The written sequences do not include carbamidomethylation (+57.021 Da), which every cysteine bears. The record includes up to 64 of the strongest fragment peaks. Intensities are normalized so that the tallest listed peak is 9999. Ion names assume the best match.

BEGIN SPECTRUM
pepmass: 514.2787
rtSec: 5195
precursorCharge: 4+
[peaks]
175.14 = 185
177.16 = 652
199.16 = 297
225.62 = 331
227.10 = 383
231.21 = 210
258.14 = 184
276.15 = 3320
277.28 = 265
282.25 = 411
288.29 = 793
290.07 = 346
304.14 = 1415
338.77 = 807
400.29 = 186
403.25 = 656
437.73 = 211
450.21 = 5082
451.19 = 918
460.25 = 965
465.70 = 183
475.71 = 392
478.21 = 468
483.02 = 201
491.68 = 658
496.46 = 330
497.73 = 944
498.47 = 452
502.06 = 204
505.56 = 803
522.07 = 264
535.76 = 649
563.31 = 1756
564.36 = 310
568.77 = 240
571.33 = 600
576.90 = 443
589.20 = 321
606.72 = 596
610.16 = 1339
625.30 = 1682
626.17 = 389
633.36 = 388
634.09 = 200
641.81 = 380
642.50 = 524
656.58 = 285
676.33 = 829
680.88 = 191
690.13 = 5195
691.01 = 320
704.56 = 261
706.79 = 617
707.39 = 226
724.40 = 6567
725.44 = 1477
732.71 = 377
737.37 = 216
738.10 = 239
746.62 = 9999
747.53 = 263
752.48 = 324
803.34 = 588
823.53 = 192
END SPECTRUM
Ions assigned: {"175.14": "y1 +R", "290.07": "y2 +D", "450.21": "y3 +C", "563.31": "y4 +I", "676.33": "y5 +L", "338.77": "y5++", "610.16": "y15+++", "227.10": "b2 +IL", "625.30": "b11++", "690.13": "b12++ +E", "746.62": "b13++ +L", "633.36": "b6-H2O", "199.16": "a2", "451.19": "y3 isotope", "564.36": "y4 isotope"}
Putative IDs:
1) ILISSHKLEDIELICDR (almost certain, 99%)
Share of listed intensity explained: 49% | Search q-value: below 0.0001 | Order not shown by the fragments: I3-I11

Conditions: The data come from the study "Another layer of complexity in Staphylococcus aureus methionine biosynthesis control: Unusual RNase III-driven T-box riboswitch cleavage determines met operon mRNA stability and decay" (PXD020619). Species: Staphylococcus aureus subsp. aureus str. Newman. Conditions of this sample: strain: Newman; material: cells; medium: chemically defined medium without methionine; treatment: methionine addition after methionine deprivation; dose: 10 mM methionine; time: 240 min after methionine addition; method: Orbitrap Elite, label-free. enzyme=trypsin. Fragmentation method: CID. Fragment m/z values are accurate only to about 0.5.